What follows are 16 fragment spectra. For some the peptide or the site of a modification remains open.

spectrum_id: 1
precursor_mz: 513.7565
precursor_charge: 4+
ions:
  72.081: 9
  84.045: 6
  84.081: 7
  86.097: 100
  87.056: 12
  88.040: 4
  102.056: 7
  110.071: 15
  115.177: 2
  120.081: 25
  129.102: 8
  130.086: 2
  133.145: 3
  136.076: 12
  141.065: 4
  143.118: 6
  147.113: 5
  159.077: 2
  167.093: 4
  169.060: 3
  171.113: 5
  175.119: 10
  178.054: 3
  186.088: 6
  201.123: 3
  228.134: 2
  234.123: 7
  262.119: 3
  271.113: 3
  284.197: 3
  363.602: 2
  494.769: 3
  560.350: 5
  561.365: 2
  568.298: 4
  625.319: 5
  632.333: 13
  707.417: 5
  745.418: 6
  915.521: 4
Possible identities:
1. ANFNENINFSGHFSLK(cam)R: about even
Measured neutral mass: 2050.997 Da
Peak annotations:
mz,ion
86.097,imm L/I
120.081,imm F
110.071,imm H
87.056,imm N
175.119,y1
234.123,int(NF-CO)
102.056,imm E
186.088,b2
84.045,imm E-H2O
560.350,y4
707.417,y5
625.319,y10^2
568.298,y9^2
262.119,int(NF)
169.060,b2-NH3
201.123,int(SL)
494.769,y8^2
228.134,int(NI)

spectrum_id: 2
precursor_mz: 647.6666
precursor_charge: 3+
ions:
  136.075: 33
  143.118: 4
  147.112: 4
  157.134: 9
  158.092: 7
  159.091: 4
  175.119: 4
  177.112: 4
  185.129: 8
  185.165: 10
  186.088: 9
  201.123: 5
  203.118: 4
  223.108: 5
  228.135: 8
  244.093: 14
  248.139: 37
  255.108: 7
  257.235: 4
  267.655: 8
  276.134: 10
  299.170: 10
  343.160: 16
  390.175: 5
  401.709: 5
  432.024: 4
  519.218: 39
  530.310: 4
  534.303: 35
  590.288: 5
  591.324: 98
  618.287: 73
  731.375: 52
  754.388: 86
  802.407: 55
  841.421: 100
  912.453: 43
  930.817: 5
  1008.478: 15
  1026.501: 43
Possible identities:
1. (cam)-AFNEVIALNASYGPVYR: more likely than not
Measured neutral mass: 1939.978 Da
Peak annotations:
mz,ion
841.421,y7
591.324,y5
754.388,y6
618.287,b5
802.407,b7
731.375,b6
912.453,y8
1026.501,y9
519.218,b4
248.139,a2
534.303,y4
136.075,imm Y
343.160,int(NEV)
244.093,int(NE)
299.170,int(ALN)
276.134,b2
186.088,int(NA)
157.134,int(IA-CO)
228.135,int(LN)
267.655,y4^2
185.129,int(IA)
158.092,y1-NH3
390.175,b3
590.288,a5
175.119,y1

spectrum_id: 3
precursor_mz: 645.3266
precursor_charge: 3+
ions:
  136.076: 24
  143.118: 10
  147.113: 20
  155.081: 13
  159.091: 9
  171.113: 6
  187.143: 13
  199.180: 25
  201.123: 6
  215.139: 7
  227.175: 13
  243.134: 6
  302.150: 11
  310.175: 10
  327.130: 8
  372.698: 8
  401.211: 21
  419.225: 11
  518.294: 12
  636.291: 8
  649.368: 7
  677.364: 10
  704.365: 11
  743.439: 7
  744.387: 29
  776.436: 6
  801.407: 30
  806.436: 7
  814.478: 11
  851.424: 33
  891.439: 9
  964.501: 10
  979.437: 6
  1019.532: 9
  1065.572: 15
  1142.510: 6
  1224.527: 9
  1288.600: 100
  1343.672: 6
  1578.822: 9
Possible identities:
1. GPFVYLVAGD(cam)NPEVNASK: about even
2. GPFVYLVAGDNPE(cam)VNASK: less likely
Measured neutral mass: 1932.958 Da
Peak annotations under the best match:
mz,ion
744.387,y7
136.076,imm Y
401.211,y4-H2O
147.113,y1
155.081,b2
518.294,y5
302.150,b3
419.225,y4
677.364,b6
372.698,y7^2
649.368,a6
776.436,b7

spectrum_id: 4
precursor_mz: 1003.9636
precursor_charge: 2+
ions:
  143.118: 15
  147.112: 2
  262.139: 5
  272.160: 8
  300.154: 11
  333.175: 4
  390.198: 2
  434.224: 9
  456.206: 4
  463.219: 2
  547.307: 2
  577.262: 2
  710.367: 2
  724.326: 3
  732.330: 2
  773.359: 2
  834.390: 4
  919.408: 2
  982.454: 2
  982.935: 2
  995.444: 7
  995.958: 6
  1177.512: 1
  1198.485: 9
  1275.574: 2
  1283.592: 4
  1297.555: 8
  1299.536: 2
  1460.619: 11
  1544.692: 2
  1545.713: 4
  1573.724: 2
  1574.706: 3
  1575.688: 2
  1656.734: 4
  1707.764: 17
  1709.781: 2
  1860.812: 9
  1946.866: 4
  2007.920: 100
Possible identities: no reliable match
Measured neutral mass: 2005.913 Da

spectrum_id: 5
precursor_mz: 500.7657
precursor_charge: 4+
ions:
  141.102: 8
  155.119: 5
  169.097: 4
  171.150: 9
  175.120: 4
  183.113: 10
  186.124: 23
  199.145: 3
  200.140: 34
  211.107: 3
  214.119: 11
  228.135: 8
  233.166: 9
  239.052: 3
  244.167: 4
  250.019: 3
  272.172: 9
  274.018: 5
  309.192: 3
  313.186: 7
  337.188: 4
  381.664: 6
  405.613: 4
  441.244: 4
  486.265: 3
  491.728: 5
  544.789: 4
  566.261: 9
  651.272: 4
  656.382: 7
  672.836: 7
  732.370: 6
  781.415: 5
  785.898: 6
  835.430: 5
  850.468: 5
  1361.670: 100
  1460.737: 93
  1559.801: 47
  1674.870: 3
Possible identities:
1. NLNVVVGSEHTH(cam)GAQKPR: about even
2. NLNVVVGSEHTHGAQK(cam)PR: less likely
3. NLNVVVGSEH(cam)THGAQKPR: less likely
Measured neutral mass: 1999.034 Da
Peak annotations under the best match:
mz,ion
1361.670,y12
1460.737,y13
1559.801,y14
200.140,a2
186.124,int(NV-CO)
214.119,int(NV)
171.150,int(VV-CO)
272.172,y2
228.135,b2
672.836,b12^2
656.382,y6
313.186,int(NVV)
850.468,y7
441.244,b4
175.120,y1
544.789,y9^2
199.145,int(VV)
211.107,b2-NH3

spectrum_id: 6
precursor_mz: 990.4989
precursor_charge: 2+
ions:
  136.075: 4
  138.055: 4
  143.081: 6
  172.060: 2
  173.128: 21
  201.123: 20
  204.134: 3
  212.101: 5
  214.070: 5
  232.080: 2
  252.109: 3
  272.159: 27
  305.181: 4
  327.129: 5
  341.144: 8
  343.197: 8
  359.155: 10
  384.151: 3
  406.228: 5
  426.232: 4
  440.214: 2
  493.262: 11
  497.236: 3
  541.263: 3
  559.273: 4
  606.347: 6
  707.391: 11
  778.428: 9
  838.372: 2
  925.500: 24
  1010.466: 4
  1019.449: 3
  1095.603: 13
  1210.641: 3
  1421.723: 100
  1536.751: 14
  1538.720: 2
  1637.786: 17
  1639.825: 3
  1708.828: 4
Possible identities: unassigned
Measured neutral mass: 1978.983 Da

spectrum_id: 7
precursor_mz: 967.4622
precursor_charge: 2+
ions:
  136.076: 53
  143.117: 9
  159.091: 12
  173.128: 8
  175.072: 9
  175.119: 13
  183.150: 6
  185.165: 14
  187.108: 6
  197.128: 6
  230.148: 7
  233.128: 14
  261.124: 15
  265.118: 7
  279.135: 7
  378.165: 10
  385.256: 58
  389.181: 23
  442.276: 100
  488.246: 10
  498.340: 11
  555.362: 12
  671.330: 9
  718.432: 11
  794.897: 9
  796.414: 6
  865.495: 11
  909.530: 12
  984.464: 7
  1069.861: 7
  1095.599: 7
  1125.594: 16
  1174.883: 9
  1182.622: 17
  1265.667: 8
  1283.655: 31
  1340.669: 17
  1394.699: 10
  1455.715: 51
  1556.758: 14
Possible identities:
1. VDYTDGTSE(cam)TFYIPLR: about even
Measured neutral mass: 1932.910 Da
Peak annotations:
mz,ion
385.256,y3
136.076,imm Y
1455.715,y12
1283.655,y10
1340.669,y11
1182.622,y9
1556.758,y13
175.119,y1
909.530,y7
498.340,y4
378.165,b3
1265.667,y10-H2O
1095.599,y8
265.118,int(YT)
187.108,a2

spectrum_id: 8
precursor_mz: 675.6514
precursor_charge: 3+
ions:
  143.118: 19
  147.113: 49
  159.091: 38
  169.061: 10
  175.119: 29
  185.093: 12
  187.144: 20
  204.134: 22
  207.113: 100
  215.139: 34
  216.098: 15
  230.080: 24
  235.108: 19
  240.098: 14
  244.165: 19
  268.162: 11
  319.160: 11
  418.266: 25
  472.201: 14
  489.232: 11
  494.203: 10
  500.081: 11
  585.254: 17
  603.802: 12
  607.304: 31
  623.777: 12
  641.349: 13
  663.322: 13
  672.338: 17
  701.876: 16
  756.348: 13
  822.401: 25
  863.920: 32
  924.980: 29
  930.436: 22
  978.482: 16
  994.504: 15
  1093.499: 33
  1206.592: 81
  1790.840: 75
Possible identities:
1. AYM(ox)NSVHPDYN(deam)NAIASLK: about even
2. AYM(ox)NSVHPDYNN(deam)AIASLK: about even
Protein's organism: Flavobacterium johnsoniae
Measured neutral mass: 2023.932 Da
Peak annotations under the best match:
mz,ion
207.113,a2
1206.592,y11
1790.840,y16
147.113,y1
822.401,y15^2
418.266,y4
235.108,b2
672.338,y12^2
994.504,y9
663.322,y12-H2O^2
603.802,y11^2

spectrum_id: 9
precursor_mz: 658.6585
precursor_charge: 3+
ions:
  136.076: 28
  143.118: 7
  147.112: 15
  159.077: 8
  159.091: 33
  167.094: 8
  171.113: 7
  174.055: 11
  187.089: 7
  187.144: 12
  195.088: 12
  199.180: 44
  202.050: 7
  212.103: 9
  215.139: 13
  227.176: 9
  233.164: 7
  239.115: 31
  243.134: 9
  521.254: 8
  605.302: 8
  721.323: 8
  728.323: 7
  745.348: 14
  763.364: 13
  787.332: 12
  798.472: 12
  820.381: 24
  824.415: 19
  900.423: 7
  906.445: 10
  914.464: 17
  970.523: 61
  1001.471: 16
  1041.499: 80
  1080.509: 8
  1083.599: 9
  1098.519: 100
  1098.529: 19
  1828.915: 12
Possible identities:
1. EKYENVIPTIND(cam)YYR: less likely
Measured neutral mass: 1972.954 Da
Peak annotations:
mz,ion
1098.519,y8
136.076,imm Y
1001.471,y7
745.348,b6-H2O
763.364,b6
787.332,y5
1080.509,y8-H2O
900.423,y6

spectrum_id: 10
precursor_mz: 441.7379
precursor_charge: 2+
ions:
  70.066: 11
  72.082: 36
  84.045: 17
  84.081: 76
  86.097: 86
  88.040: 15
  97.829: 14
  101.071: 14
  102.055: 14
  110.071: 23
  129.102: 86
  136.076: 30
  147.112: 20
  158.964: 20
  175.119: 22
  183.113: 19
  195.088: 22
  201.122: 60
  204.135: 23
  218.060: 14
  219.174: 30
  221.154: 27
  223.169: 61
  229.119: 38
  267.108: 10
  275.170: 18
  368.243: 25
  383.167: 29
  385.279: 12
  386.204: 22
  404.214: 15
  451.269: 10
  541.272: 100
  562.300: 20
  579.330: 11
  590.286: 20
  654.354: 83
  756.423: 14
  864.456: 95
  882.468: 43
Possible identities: no reliable match
Measured neutral mass: 881.461 Da

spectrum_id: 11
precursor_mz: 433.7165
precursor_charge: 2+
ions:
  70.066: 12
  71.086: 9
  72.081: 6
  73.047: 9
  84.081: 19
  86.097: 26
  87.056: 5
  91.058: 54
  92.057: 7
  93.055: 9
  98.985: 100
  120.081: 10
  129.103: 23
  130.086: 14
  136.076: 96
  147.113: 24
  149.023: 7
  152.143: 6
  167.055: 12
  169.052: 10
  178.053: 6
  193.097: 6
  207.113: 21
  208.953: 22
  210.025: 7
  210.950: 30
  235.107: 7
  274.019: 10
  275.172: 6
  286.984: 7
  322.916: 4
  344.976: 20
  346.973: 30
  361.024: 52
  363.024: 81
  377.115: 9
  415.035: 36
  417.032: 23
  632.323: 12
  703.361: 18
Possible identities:
1. YADELQK: about even
Measured neutral mass: 865.418 Da
Peak annotations:
mz,ion
136.076,imm Y
86.097,imm L/I
147.113,y1
129.103,y1-H2O
207.113,a2
84.081,imm K-NH3
703.361,y6
130.086,y1-NH3
632.323,y5
235.107,b2
275.172,y2

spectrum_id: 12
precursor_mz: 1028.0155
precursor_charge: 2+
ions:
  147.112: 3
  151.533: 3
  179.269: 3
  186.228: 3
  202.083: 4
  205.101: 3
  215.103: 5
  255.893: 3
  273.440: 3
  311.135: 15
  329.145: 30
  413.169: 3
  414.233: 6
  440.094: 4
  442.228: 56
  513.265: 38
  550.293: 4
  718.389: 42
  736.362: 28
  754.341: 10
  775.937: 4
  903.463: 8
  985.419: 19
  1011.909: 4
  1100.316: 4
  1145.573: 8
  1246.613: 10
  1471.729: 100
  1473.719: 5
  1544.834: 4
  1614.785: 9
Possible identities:
1. (fo)-VSNIAAPQTGGQGQPAGGAFAK: more likely than not
2. VS(fo)NIAAPQTGGQGQPAGGAFAK: less likely
Protein's organism: Flavobacterium johnsoniae
Measured neutral mass: 2054.016 Da
Peak annotations under the best match:
mz,ion
1471.729,y16
442.228,b4
718.389,y8
513.265,b5
329.145,b3
736.362,y16^2
311.135,b3-H2O
1246.613,y14
1145.573,y13
903.463,y10
414.233,a4
215.103,b2
202.083,int(SN)
550.293,y6
147.112,y1

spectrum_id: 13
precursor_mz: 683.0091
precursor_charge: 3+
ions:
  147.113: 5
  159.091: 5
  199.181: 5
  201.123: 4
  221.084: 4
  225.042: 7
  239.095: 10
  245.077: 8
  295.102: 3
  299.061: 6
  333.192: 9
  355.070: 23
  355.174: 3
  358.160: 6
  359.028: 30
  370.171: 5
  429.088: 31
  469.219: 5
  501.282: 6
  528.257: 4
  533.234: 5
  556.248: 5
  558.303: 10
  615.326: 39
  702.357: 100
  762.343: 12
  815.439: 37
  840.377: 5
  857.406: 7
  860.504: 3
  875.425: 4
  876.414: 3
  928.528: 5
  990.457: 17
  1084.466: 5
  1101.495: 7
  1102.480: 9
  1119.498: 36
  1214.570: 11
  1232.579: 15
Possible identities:
1. (fo)-KNDFTQIDELISGGPAWK: more likely than not
Measured neutral mass: 2046.005 Da
Peak annotations:
mz,ion
702.357,y7
615.326,y6
815.439,y8
1119.498,b9
990.457,b8
1232.579,b10
762.343,b6
1214.570,b10-H2O
558.303,y5
333.192,y2
1102.480,b9-NH3
245.077,int(DE)
857.406,b7-H2O
1101.495,b9-H2O
358.160,int(IDE)
501.282,y4
147.113,y1
159.091,imm W
533.234,b4
928.528,y9
875.425,b7
201.123,int(IS)
355.174,int(PAW)

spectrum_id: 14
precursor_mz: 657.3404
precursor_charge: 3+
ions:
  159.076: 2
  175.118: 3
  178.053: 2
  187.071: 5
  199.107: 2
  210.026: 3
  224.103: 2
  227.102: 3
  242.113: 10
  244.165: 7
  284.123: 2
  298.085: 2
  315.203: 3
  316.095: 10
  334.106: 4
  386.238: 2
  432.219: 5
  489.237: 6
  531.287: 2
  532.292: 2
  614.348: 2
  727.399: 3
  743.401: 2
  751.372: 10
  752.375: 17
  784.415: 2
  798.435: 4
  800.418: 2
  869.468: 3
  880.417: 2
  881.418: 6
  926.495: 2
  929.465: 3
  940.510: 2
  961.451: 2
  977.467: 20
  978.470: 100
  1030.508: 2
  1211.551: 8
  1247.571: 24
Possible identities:
1. KAVVAEEAAATEE(cam)VEAAPK: less likely
2. KAVVAEEAAATE(cam)EVEAAPK: less likely
Measured neutral mass: 1968.999 Da
Peak annotations under the best match:
mz,ion
244.165,y2
798.435,b8
315.203,y3
929.465,y8
727.399,b7
869.468,b9
1030.508,y9
386.238,y4
614.348,y6
800.418,y7
940.510,b10

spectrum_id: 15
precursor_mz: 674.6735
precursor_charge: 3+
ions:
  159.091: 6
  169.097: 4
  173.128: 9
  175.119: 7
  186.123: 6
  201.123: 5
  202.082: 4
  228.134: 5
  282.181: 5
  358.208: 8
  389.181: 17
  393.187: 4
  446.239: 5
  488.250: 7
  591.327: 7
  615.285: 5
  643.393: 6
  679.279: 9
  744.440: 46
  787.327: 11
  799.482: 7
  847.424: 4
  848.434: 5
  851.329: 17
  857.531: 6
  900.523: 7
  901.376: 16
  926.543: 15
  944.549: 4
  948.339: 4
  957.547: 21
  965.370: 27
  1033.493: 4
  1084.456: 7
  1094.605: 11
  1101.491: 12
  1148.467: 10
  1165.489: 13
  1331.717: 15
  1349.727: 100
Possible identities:
1. (cam)-IKIFNAISLNGDNM(ox)NER: less likely
2. IK(cam)IFNAISLNGDNM(ox)NER: less likely
Measured neutral mass: 2020.999 Da
Peak annotations under the best match:
mz,ion
744.440,b6
965.370,y8
851.329,y7
901.376,y8-CH4SO
926.543,b8-H2O
1165.489,y10
1101.491,y10-CH4SO
787.327,y7-CH4SO
1148.467,y10-NH3
679.279,y5
175.119,y1
857.531,b7
615.285,y5-CH4SO
446.239,int(IFNA)
282.181,b2-NH3
948.339,y8-NH3
944.549,b8

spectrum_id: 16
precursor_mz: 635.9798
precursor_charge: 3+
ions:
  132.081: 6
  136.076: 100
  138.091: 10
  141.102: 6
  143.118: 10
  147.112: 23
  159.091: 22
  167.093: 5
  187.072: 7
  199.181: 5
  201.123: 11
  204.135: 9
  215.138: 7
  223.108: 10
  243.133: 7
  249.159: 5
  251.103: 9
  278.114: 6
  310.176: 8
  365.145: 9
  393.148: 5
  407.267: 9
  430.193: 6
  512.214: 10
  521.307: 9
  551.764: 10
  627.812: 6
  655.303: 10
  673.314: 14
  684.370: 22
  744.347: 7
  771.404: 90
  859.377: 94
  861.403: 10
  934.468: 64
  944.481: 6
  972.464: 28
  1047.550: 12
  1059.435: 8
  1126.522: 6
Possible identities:
1. (cam)-KQETEADLYSYNFLK: less likely
2. KQETE(cam)ADLYSYNFLK: less likely
3. KQE(cam)TEADLYSYNFLK: less likely
4. K(cam)QETEADLYSYNFLK: less likely
Measured neutral mass: 1904.918 Da
Peak annotations under the best match:
mz,ion
136.076,imm Y
859.377,b7
771.404,y6
934.468,y7
972.464,b8
147.112,y1
684.370,y5
673.314,b5
1047.550,y8
512.214,int(SYNF)
223.108,int(YS-CO)
655.303,b5-H2O
521.307,y4
204.135,y3^2
365.145,int(SYN)
251.103,int(YS)
407.267,y3
187.072,int(AD)
744.347,b6
278.114,int(YN)
430.193,b7^2

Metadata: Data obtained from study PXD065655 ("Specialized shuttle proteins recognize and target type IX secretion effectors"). The biological source of the sample is Flavobacterium johnsoniae. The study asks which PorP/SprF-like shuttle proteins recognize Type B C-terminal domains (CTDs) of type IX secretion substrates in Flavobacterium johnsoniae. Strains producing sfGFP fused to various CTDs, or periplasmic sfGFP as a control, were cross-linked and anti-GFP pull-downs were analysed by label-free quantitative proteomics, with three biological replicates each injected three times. Digestion enzyme: trypsin. Analysis was carried out on Q Exactive Plus. Where isotope peaks gave a fragment's charge, it was converted to its singly charged m/z.